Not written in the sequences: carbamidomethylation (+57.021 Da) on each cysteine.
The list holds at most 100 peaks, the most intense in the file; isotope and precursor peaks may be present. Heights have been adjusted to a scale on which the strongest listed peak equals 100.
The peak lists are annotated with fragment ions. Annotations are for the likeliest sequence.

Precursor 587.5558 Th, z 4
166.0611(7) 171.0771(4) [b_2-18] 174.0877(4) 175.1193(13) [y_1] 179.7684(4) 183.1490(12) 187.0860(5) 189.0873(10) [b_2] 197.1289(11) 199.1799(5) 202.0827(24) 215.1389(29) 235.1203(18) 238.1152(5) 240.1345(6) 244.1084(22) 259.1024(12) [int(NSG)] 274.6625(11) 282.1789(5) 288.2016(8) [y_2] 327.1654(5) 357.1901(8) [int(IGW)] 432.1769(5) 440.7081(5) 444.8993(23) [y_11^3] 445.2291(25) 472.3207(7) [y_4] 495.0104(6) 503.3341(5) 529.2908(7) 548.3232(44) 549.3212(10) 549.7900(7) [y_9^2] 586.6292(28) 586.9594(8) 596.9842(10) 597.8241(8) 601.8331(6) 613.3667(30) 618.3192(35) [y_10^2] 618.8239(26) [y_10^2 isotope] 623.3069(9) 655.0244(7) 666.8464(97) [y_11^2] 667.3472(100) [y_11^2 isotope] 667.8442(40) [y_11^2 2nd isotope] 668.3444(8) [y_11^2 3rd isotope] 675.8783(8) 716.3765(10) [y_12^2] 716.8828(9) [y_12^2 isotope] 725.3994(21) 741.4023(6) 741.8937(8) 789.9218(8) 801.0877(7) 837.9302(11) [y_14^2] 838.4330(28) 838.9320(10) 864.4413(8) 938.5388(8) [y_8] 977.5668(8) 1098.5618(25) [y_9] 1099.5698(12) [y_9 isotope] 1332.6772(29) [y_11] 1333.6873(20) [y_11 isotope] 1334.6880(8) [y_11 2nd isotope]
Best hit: STNSGLIGWVPHCDTLHALIR (99%)
Precursor error: +1.6 ppm; Cleavages seen: 10 of 20; Protein: Serine/threonine-protein kinase mTOR (MTOR, P42345); Protein positions: 2231-2251; Measured neutral mass: 2346.194 Da

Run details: The sample comes from Homo sapiens. Experimental condition: strain: LoVo. Acquired with HCD fragmentation.